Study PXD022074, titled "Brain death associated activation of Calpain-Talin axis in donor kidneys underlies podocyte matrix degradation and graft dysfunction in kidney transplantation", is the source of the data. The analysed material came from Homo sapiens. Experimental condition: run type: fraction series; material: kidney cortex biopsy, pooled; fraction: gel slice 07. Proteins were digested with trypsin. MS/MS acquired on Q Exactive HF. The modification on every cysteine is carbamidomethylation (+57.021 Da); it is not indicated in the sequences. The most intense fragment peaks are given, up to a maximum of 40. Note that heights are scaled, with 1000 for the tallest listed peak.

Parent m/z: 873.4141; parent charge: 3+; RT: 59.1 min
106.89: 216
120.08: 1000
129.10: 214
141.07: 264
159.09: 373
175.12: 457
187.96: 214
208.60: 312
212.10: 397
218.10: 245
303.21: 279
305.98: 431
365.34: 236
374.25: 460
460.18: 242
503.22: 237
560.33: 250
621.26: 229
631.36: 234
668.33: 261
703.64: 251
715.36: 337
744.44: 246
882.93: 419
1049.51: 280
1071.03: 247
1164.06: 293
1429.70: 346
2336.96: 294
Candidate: ASASGFADFTSFGNEEQQLAWAKR
Certainty: probable
Mods: none; Chemical formula: C116H168N32O38; Precursor error: +0.3 ppm; Bonds covered: 9 of 23; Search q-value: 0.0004; Precursor neutral mass: 2617.220 Da; Stretches of unproven order: A1-F6, A7-F9, T10-F12, G13-Q18
Peaks accounted for: y1 +R 175.12 | y2 +K 303.21 | y3 +A 374.25 | y4 +W 560.33 | y5 +A 631.36 | y6 +L 744.44 | y12 1429.70 | y12²⁺ 715.36 | y15²⁺ +TSF 882.93 | y18²⁺ +ADF 1049.51 | b2-H2O 141.07 | b3-H2O 212.10 | b6-H2O 503.22 | F immonium 120.08 | W immonium 159.09